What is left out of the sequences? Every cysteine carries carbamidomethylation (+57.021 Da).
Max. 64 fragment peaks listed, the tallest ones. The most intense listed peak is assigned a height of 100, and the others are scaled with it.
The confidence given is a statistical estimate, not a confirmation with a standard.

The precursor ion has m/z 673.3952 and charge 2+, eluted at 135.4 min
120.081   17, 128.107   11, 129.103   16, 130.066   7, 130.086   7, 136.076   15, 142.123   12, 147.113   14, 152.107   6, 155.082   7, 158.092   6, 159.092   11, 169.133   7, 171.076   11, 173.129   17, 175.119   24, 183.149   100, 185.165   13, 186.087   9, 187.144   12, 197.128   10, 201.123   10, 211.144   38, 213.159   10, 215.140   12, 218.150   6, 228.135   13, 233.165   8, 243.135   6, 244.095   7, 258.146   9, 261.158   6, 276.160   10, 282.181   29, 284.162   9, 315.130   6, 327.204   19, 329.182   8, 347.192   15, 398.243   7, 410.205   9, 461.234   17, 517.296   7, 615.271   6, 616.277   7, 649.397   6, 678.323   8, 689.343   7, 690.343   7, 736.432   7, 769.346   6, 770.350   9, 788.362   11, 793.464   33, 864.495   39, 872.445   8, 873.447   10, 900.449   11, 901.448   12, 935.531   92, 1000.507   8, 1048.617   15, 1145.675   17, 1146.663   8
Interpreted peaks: 175.119 y1 +R | 649.397 y5 | 736.432 y6 +S | 793.464 y7 +G | 864.495 y8 +A | 935.531 y9 +A | 1048.617 y10 +I | 1145.675 y11 +P | 201.123 b2 +VT | 158.092 y1-17 | 173.129 a2 | 282.181 internal PIA | 120.081 imm F
Rank 1: VTPIAAGSFLLTR
Posterior probability: 0.99
Modifications: none
Bond coverage: 8 of 12
Organism: Proteus mirabilis
Residues the ladder does not order: V1-T2, F9-T12
Another precursor seems to contribute: DRVEDATLVLNVGDAVEAK (3+, m/z 672.02): 147.113 y1 | 218.150 y2 | 347.192 y3 | 517.296 y5 | 615.271 b5 | 689.343 y7 | 900.449 b8

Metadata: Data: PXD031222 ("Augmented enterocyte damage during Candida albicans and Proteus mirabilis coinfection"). The study's record names Candida albicans and Proteus mirabilis HI4320. Proteolysis: trypsin. Instrument | Q Exactive HF.